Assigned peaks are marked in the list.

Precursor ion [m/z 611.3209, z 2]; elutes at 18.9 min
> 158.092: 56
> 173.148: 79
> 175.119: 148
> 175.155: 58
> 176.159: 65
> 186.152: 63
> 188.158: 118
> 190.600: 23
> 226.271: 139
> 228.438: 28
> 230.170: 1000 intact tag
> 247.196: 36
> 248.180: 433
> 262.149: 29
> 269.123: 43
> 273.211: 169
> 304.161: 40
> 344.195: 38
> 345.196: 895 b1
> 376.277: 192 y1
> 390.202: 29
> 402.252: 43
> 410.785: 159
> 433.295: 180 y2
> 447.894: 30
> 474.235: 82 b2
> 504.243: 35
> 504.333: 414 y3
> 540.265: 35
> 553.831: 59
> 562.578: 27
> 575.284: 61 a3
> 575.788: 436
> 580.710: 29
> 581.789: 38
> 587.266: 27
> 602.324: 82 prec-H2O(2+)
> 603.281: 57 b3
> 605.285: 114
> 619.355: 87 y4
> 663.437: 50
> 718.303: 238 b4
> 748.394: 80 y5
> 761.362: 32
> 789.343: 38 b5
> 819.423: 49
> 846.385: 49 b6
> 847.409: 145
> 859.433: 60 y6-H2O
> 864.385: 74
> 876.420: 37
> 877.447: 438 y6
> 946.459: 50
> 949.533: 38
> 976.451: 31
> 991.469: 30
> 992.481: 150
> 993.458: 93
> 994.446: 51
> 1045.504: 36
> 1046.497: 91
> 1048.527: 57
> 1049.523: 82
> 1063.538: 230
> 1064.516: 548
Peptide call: [+229.1629]-N[+0.9840]EEDAGK[+229.1629]
Confidence: 99%
Monoisotopic mass: 1220.6290 Da
Precursor mass error: -1.5 ppm
Explained intensity: 47%
Source protein: Heterogeneous nuclear ribonucleoprotein A/B (HNRNPAB, Q99729)
Species: Homo sapiens
Neutral mass: 1220.627 Da
Order not fixed by the main ion series: none

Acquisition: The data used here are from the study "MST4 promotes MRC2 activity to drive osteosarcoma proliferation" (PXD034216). The analysed material came from Homo sapiens. Sample details: strain: SaOS-2; material: osteosarcoma cells; tmt mix: MST4 overexpression and empty vector control, three replicates each. Digestion protease: trypsin. Mass spectrometer: Orbitrap Fusion. Fragmentation method: HCD.